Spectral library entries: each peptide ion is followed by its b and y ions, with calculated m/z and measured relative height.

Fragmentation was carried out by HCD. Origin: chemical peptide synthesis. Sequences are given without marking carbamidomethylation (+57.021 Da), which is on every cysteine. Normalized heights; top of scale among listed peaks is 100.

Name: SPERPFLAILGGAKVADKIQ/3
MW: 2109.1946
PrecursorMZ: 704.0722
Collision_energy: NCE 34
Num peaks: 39
147.08 39 y1
185.09 3 b2
260.16 12 y2
314.13 2 b3
357.68 3 b6++
388.26 4 y3
401.25 5 y7++
414.22 23 b7++
436.76 2 y8++
449.74 54 b8++
470.24 13 b4
493.79 4 y10++
503.28 2 y4
506.28 23 b9++
550.33 5 y11++
562.83 4 b10++
574.32 9 y5
591.34 3 b11++
619.85 5 b12++
673.39 6 y6
714.36 11 b6
719.41 2 b14++
768.95 23 b15++
801.48 4 y7
804.47 11 b16++
827.44 16 b7
861.98 34 b17++
898.48 100 b8
926.03 40 b18++
929.54 5 y9
982.57 13 b19++
986.56 17 y10
1011.56 74 b9
1099.65 7 y11
1124.65 16 b10
1181.67 7 b11
1238.69 7 b12
1309.73 17 b13
1437.82 3 b14

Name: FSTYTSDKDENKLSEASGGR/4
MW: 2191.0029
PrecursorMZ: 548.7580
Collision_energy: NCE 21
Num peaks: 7
235.11 24 b2
376.19 4 y4
565.27 16 y16+++
619.63 20 y17+++
653.31 100 y18+++
654.30 20 b18+++
682.32 60 y19+++

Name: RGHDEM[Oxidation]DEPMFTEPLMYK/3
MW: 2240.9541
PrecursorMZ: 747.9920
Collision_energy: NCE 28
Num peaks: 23
147.11 6 y1
298.13 11 b5++
310.18 18 y2
351.19 4 b3
371.65 17 b6++
429.16 82 b7++
441.22 7 y3
466.22 18 b4
493.69 78 b8++
542.21 100 b9++
595.26 12 b5
607.73 17 b10++
628.81 38 y10++
651.35 58 y5
742.29 7 b6
780.40 14 y6
857.32 19 b7
881.44 50 y7
986.36 70 b8
1028.51 60 y8
1159.55 23 y9
1214.46 17 b10
1256.61 45 y10

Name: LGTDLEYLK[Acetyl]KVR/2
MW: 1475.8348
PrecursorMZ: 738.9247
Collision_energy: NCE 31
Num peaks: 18
171.11 8 b2
175.12 21 y1
272.16 4 b3
274.19 22 y2
387.19 24 b4
402.28 21 y3
424.77 7 y6++
545.83 31 y8++
572.39 37 y4
603.35 16 y9++
653.87 33 y10++
682.38 54 y11++
685.47 40 y5
848.54 98 y6
977.58 100 y7
1090.66 38 y8
1205.69 33 y9
1363.76 13 y11